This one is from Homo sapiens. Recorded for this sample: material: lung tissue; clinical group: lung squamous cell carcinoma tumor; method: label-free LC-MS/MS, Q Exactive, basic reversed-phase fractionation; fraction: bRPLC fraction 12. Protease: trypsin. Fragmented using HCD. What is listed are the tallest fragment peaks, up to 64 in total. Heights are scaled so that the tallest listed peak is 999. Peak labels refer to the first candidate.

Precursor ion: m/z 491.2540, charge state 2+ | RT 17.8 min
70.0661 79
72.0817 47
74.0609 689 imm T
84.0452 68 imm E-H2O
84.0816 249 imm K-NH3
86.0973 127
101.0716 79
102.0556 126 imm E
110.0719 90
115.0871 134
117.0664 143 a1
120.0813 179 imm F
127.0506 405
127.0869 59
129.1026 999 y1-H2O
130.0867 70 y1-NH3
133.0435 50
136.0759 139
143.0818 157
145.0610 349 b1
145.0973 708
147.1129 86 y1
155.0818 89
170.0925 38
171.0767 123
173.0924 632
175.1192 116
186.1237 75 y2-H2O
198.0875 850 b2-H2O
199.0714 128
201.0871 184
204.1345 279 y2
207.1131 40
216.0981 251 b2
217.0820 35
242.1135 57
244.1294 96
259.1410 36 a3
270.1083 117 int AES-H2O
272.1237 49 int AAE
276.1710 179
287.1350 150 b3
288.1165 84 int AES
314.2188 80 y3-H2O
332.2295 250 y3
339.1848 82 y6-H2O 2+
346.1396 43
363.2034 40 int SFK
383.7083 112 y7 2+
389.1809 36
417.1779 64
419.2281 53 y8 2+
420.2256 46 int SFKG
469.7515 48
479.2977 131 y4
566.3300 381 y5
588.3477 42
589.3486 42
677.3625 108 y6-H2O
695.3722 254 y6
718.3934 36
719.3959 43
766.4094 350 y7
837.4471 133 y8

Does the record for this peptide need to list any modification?
Yes, list carbamylation on the N-terminus.

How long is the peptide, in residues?
9 amino acid residues.

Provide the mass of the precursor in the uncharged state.
980.493 Da, where the mass equals 2 times (m/z − 1.00728).

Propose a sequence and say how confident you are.
[Carbamyl]-TAAESFKGK
Match probability: 0.99